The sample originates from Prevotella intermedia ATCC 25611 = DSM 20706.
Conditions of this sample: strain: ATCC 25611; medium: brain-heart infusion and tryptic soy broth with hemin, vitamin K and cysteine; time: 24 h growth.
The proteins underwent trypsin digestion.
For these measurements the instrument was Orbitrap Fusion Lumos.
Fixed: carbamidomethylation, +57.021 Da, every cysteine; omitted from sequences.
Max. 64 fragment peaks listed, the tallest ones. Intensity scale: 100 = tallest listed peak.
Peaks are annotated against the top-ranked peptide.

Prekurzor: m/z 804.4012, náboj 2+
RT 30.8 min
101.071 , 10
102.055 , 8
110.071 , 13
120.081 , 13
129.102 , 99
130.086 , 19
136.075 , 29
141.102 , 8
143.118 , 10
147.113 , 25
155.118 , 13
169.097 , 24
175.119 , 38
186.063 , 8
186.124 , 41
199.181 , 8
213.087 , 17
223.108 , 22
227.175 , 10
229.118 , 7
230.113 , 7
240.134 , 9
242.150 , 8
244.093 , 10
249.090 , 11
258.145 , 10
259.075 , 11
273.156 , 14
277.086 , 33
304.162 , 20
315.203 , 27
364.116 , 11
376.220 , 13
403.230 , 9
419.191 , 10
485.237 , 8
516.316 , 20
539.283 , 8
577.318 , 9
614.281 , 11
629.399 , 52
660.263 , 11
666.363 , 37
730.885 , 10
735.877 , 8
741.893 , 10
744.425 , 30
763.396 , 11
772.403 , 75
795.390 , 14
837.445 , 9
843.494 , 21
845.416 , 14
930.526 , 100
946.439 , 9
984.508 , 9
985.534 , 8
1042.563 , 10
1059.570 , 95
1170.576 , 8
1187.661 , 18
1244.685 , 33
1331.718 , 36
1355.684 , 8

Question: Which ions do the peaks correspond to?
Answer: 175.119 y1, 304.162 y2, 403.230 y3, 516.316 y4, 629.399 y5, 744.425 y6, 843.494 y7, 930.526 y8, 1059.570 y9, 1187.661 y10, 1244.685 y11, 1331.718 y12, 666.363 y12++, 730.885 y13++, 277.086 b2, 364.116 b3, 213.087 b2-CH4SO, 259.075 b2-H2O, 485.237 b5-CH4SO, 614.281 b6-CH4SO, 660.263 b6-H2O, 249.090 a2, 772.403 precursor-CH4SO++, 795.390 precursor-H2O++, 186.124 int. GK, 199.181 int. LL-CO, 227.175 int. LL, 229.118 int. DL, 240.134 int. KE-H2O, 258.145 int. KE, 273.156 int. SGK, 102.055 imm. E

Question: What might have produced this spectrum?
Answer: M(ox)ESGKESVDLLVER
Certainty: 99%

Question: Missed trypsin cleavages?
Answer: 1 found, after K5.